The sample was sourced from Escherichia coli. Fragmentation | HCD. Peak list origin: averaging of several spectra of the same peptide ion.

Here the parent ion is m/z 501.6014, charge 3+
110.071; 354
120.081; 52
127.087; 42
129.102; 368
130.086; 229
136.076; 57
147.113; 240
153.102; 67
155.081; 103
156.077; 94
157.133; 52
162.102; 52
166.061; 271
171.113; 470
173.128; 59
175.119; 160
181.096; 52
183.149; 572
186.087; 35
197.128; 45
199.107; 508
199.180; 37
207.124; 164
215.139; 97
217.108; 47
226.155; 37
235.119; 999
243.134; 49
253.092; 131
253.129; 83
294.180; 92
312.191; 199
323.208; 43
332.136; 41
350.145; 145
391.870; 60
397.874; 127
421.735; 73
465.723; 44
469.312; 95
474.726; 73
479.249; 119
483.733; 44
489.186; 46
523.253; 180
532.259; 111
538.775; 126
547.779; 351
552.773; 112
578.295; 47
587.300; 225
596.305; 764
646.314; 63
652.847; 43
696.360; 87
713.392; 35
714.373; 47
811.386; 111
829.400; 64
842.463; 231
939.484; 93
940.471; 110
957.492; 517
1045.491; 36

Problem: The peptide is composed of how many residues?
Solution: Length: 13 residues.

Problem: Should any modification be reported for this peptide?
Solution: Yes, the peptide bears deamidation on N6 and carbamidomethylation on C8.

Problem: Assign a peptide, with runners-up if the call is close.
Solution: {"TPIPHN[Deamidated]GC[Carbamidomethyl]RPPKK": 0.99}

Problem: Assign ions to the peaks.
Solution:
  110.071 Imm-H
  129.102 y1-H2O+
  130.086 y1-NH3+
  147.113 y1+
  171.113 a2+
  181.096 b2-H2O+
  199.107 b2+
  207.124 internal PH-CO
  226.155 internal PK
  235.119 internal PH
  253.092 internal HN[Deamidated]
  294.180 b3-H2O+
  312.191 b3+
  323.208 internal PPK
  350.145 internal PHN[Deamidated]
  397.874 y10+++
  421.735 y7++
  469.312 y4+
  479.249 y8++
  489.186 internal N[Deamidated]GC[Carbamidomethyl]R
  547.779 y9++
  596.305 y10++
  652.847 y11++
  842.463 y7+
  940.471 y8-NH3+
  957.492 y8+